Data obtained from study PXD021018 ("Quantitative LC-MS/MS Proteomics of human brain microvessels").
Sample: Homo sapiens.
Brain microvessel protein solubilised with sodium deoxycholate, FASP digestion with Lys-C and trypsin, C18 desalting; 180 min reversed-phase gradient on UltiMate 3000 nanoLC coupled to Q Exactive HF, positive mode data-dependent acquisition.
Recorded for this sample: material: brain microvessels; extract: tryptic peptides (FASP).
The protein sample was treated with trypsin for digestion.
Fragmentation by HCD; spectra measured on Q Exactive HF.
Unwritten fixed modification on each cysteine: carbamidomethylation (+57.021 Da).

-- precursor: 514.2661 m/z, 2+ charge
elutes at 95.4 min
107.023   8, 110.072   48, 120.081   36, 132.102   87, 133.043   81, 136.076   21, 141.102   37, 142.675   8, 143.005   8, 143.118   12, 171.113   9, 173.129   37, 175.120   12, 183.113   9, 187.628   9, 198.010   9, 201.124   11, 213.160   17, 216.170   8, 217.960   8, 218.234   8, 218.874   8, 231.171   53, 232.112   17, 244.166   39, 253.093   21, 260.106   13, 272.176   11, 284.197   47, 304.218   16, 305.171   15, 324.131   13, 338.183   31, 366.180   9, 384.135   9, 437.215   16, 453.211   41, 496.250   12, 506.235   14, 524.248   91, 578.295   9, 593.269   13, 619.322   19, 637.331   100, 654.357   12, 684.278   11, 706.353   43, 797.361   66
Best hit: SLHDALCVI
Assignment confidence: 35%
Also possible: SLHDALCVL, probability 30%; SIHDALCVI, probability 30%
Measured neutral mass: 1026.518 Da
Fragment assignments for the leading candidate: 110.072 = Imm-H, 132.102 = y1, 133.043 = Imm-C(cam), 173.129 = a2, 183.113 = b2-H2O, 201.124 = b2, 213.160 = y2-H2O, 231.171 = y2, 232.112 = int. CV-CO, 253.093 = int. HD, 260.106 = int. CV, 324.131 = int. HDA, 338.183 = b3, 366.180 = int. LHD, 437.215 = int. LHDA, 453.211 = b4, 496.250 = a5, 506.235 = b5-H2O, 524.248 = b5, 619.322 = b6-H2O, 637.331 = b6, 797.361 = b7